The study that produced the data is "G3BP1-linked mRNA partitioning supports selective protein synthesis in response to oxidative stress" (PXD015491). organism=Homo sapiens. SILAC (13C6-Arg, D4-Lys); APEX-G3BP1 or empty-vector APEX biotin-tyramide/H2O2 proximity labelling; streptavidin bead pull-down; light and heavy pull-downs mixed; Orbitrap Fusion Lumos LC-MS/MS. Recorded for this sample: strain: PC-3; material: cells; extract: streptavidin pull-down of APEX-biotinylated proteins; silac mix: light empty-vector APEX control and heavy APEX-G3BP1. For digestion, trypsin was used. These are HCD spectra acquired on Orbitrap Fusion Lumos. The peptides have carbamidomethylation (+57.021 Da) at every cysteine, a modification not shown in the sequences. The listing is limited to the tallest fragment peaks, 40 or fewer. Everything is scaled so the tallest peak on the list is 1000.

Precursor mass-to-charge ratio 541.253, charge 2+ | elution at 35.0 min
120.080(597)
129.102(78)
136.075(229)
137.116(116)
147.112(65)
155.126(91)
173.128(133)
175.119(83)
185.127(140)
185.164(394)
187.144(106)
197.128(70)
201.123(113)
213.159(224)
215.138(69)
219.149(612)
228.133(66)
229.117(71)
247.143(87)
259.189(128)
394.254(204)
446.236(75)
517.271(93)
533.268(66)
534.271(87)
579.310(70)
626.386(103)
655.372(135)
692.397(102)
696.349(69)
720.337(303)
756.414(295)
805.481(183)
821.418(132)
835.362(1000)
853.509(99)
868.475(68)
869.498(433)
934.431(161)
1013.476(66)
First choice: FVDGEWYR[Label:13C(6)15N(4)]
Confidence: confident, 99%
Chemical formula: C45[13C]6H66N8[15N]4O14
Calculated monoisotopic mass: 1080.4904 Da
Explained intensity: 45%
Bond coverage: 5 of 7
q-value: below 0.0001
From protein: Staphylococcal nuclease domain-containing protein 1 (SND1, Q7KZF4)
Location: 740-747
Species: Homo sapiens
Observed mass: 1080.491 Da
Order not fixed by the main ion series: G4-E5, W6-Y7
Ion assignments: immonium F = 120.080, immonium Y = 136.075, y1 = 185.127, a2 = 219.149, b2 = 247.143, y3 = 534.271, y5 = 720.337, y6 = 835.362, y7 = 934.431